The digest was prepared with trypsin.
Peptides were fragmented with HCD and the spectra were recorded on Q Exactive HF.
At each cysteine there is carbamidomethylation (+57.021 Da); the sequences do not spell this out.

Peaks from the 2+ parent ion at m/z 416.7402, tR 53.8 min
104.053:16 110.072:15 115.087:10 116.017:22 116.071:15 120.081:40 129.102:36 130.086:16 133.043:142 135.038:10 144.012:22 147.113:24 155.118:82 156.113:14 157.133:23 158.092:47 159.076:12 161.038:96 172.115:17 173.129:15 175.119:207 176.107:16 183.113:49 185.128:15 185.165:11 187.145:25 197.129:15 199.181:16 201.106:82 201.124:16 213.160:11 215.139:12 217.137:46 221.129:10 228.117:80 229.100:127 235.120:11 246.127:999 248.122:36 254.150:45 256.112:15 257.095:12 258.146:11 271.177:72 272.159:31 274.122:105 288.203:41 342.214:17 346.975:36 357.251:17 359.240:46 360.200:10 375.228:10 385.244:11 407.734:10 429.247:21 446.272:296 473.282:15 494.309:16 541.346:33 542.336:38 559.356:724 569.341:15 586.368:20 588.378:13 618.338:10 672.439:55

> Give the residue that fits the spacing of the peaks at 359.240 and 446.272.
Difference 87.032, in line with serine (S) (residue mass 87.032).

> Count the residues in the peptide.
Peptide length = 7 residues.

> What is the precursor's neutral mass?
Taking the proton mass 1.00728 off the m/z and then multiplying by 2 gives 831.466 Da.

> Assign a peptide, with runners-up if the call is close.
CILSAIR - firm

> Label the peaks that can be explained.
175.119 = y1; 288.203 = y2; 359.240 = y3; 446.272 = y4; 559.356 = y5; 672.439 = y6; 274.122 = b2; 158.092 = y1-NH3; 271.177 = y2-NH3; 342.214 = y3-NH3; 429.247 = y4-NH3; 541.346 = y5-H2O; 256.112 = b2-H2O; 133.043 = a1; 246.127 = a2; 407.734 = precursor-H2O²⁺; 157.133 = internal-AI-CO; 159.076 = internal-SA; 173.129 = internal-LS-CO; 183.113 = internal-LS-H2O; 185.128 = internal-AI; 201.124 = internal-LS; 254.150 = internal-LSA-H2O; 272.159 = internal-LSA; 385.244 = internal-ILSA

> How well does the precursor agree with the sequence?
The calculated m/z is 416.7391, so the error is +2.6 ppm.